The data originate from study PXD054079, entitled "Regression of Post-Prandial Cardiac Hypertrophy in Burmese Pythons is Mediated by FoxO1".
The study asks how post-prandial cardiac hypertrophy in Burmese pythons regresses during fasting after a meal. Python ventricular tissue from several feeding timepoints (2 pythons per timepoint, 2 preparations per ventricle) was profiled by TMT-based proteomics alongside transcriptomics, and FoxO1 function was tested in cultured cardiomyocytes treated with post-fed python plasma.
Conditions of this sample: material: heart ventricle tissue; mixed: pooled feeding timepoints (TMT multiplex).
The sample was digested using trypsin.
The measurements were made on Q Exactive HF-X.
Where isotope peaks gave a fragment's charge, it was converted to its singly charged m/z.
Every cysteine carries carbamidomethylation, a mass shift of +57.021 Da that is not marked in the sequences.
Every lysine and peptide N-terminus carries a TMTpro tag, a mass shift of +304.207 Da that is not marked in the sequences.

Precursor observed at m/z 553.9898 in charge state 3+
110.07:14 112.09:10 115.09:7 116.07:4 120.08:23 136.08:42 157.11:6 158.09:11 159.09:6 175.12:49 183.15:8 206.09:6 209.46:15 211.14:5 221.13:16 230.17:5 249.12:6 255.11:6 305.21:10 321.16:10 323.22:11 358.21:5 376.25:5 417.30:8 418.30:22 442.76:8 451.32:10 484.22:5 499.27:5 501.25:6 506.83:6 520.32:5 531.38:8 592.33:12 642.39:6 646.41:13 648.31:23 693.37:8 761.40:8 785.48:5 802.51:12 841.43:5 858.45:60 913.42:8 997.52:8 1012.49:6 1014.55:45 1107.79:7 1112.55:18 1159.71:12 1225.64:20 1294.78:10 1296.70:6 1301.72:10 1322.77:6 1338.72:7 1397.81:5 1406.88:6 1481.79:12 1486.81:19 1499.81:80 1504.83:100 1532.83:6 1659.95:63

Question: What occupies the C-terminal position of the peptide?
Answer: Arginine, symbol R.

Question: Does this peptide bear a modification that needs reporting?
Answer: No, none.

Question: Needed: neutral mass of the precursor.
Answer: 1658.948 Da, where the mass equals 3 times (m/z − 1.00728).

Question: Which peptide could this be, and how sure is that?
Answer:
  LIDRPIFYYR | near certain

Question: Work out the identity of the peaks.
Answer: 112.09 [imm. R-NH3], 120.08 [imm. F], 136.08 [imm. Y], 157.11 [y(1)-H2O+], 158.09 [y(1)-NH3+], 175.12 [y(1)+], 183.15 [PI-CO internal], 211.14 [PI internal], 305.21 [tag ion], 321.16 [y(2)-NH3+], 358.21 [PIF internal], 418.30 [b(1)+], 484.22 [y(3)-NH3+], 499.27 [y(7)-NH3++], 501.25 [y(3)+], 506.83 [b(6)++], 531.38 [b(2)+], 646.41 [b(3)+], 648.31 [y(4)+], 761.40 [y(5)+], 785.48 [b(4)-NH3+], 802.51 [b(4)+], 841.43 [y(6)-NH3+], 858.45 [y(6)+], 997.52 [y(7)-NH3+], 1014.55 [y(7)+], 1112.55 [y(8)-NH3+], 1159.71 [b(7)+], 1225.64 [y(9)-NH3+], 1294.78 [a(8)+], 1322.77 [b(8)+], 1659.95 [parent+]

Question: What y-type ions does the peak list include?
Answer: y1, y3, y4, y5, y6 and y7.

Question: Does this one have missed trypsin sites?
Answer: There are none.

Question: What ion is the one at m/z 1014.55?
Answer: That's y(7)+ at m/z 1014.55, in other words the last 7 residues (RPIFYYR), charge 1+.